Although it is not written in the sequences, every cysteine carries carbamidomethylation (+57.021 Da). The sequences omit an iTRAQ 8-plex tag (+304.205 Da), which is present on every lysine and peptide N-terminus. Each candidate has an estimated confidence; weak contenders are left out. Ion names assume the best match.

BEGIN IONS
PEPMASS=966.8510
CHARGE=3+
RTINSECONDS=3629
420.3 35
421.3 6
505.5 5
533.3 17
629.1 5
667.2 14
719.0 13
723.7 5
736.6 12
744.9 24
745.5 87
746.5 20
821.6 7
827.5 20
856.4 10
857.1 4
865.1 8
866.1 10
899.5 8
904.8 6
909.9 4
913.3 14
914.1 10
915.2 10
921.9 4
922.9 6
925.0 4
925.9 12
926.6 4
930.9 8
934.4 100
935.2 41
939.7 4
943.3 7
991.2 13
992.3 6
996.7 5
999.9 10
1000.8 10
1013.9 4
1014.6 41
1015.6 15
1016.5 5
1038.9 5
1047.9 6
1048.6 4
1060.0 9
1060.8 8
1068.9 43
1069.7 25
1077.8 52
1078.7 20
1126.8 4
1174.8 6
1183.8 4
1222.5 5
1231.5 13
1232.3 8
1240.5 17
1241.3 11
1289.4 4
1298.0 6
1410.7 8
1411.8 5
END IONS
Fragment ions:
* 667.2 = y10++
* 744.9 = y11++ +R
* 943.3 = y15++
* 1000.8 = y16++ +D
* 1077.8 = y18++ +GP
* 719.0 = y18+++
* 1240.5 = y21++ +LPD
* 827.5 = y21+++
* 420.3 = b1+ +D
* 533.3 = b2+ +L
* 899.5 = b6+
* 1014.6 = b7+ +D
* 1410.7 = b11+
* 1068.9 = y18-H2O++
* 996.7 = b7-H2O+
* 505.5 = a2+
* 421.3 = b1+ 13C
* 1015.6 = b7+ 13C
* 1411.8 = b11+ 13C
Proposed sequence: DLPDGPDAPIDRQQYLRQEVLR
ID confidence: 90%
Modified residues: only the fixed ones
Matched intensity: 38%
Bond coverage: 7 of 21
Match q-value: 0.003
From protein: Synaptosomal-associated protein 29 (Snap29, F7FPA1)
Position in protein: 30-51
Order taken from the database: P3-D4, G5-P6, A8-D11, Q13-R22

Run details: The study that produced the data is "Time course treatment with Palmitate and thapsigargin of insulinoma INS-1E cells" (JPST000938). In terms of species, the sample is from Rattus rattus. Recorded for this sample: material: INS-1E insulinoma cells; strain: INS-1E. enzyme=trypsin. The measurements used LTQ Orbitrap Velos as the mass spectrometer and CID for fragmentation. The fragment scans are low resolution (about ±0.5 m/z).